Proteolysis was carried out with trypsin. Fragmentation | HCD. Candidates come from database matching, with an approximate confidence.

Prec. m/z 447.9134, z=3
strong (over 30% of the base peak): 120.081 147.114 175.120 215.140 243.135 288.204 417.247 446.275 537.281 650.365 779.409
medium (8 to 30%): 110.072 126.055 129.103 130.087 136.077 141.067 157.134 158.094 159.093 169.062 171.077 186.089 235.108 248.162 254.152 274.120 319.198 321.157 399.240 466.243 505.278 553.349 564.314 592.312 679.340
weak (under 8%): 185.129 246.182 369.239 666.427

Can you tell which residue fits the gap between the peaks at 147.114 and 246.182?
Gap: 99.068 | Match: valine (V) | Residue mass: 99.068

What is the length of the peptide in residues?
13 amino acid residues.

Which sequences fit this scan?
1) ANQGSFALHVAVK 99%

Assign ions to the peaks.
* 147.114 = y1
* 246.182 = y2
* 553.349 = y5
* 666.427 = y6
* 369.239 = y7^2+
* 186.089 = b2
* 129.103 = y1-H2O
* 130.087 = y1-NH3
* 169.062 = b2-NH3
* 158.094 = a2
* 110.072 = imm H
* 120.081 = imm F

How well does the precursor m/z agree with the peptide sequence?
Theory gives m/z 447.9140; the error is then -1.3 ppm.

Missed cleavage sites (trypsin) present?
Missed cleavages: none.

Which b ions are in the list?
b2.